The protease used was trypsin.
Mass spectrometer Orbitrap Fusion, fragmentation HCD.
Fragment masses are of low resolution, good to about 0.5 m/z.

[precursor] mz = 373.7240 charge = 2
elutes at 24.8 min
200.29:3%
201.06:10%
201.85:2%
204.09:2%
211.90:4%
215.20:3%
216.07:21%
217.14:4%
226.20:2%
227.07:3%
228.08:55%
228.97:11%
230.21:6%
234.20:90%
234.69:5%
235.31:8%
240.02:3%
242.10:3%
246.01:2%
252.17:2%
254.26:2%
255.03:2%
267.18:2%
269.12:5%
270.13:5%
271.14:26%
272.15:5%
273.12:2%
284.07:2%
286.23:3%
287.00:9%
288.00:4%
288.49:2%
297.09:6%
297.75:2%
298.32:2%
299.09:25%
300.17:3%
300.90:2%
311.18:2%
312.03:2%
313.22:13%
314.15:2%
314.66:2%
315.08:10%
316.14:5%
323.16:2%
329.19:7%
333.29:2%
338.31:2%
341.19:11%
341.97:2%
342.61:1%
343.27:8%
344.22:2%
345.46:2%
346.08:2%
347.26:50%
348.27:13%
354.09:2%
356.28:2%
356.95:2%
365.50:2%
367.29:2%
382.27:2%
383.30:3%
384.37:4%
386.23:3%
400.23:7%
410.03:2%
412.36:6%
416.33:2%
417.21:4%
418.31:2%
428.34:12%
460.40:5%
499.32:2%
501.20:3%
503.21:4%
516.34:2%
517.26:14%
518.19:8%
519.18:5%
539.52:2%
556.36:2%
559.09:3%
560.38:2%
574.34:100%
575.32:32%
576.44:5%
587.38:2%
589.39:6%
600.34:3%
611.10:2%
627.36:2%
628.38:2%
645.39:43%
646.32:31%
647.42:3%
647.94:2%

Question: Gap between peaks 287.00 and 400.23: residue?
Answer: The observed gap, 113.23, agrees with the residue mass of leucine or isoleucine (L/I), 113.08.

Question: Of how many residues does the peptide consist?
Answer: The peptide has 8 residues.

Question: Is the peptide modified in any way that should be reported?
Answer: No, none to report.

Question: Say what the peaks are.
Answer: 234.20 -> y2 | 347.26 -> y3 | 460.40 -> y4 | 517.26 -> y5 | 574.34 -> y6 | 645.39 -> y7 | 287.00 -> b4 | 400.23 -> b5 | 600.34 -> b7 | 216.07 -> y2-18 | 329.19 -> y3-18 | 269.12 -> b4-18 | 575.32 -> y6 iso1

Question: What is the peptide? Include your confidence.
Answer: TAGGIISK
Probability correct: 0.99

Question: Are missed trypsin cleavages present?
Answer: Count: 0.

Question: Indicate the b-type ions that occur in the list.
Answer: b4, b5 and b7.

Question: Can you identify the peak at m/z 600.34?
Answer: Ion: b7. m/z: 600.34. Corresponds to the first 7 residues (TAGGIIS), charge 1+.

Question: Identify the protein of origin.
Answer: Cytochrome f (petA, P56771), residues 209 to 216; the same sequence is also encoded elsewhere (other genes: 1).